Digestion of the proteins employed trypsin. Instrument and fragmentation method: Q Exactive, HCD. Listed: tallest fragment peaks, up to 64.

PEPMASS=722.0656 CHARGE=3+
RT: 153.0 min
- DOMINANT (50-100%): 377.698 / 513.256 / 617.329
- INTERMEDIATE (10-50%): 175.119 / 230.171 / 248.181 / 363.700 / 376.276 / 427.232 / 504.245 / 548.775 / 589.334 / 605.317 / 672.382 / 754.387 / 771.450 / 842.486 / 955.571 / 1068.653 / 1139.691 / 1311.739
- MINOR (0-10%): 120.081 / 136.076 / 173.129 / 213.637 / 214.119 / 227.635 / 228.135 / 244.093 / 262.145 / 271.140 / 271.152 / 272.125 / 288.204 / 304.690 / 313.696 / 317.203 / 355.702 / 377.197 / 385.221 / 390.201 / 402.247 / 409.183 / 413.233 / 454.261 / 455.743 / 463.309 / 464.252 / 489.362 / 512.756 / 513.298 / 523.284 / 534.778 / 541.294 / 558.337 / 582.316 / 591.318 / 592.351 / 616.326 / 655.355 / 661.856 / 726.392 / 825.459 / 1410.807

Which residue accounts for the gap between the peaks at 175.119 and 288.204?
Measured gap 113.085 versus residue mass 113.084: a match to leucine or isoleucine (L/I).

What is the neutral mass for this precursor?
The m/z less the proton mass (1.00728), all multiplied by 3, is 2163.175 Da.

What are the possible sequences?
(+229.16)-C(+57.02)GGLHVGDAILAVNGVNLR [0.99]

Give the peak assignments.
175.119 y1; 214.119 int. VN; 228.135 int. NL; 230.171 tag ion; 244.093 int. GDA; 271.140 int. VNG; 272.125 int. VGD; 288.204 y2; 377.698 b5++; 385.221 y3-NH3; 390.201 b1; 402.247 y3; 409.183 int. HVGD; 413.233 y8-NH3++; 427.232 b6++; 455.743 b7++; 504.245 b3; 513.256 b8++; 548.775 b9++; 558.337 y5; 589.334 a4; 605.317 b10++; 617.329 b4; 655.355 y6-NH3; 661.856 b11++; 672.382 y6; 726.392 a5; 754.387 b5; 771.450 y7; 825.459 y8-NH3; 842.486 y8; 955.571 y9; 1068.653 y10; 1139.691 y11; 1311.739 y13; 1410.807 y14

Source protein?
Golgi-associated PDZ and coiled-coil motif-containing protein (GOPC, Q9HD26), residues 327 to 345.

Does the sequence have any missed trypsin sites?
Missed cleavages: none.

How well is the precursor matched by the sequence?
The calculated m/z is 722.0668, so the error is -1.7 ppm.

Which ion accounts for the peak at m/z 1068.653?
The peak at m/z 1068.653 comes from y10, that is, the last 10 residues (ILAVNGVNLR), charge 1+.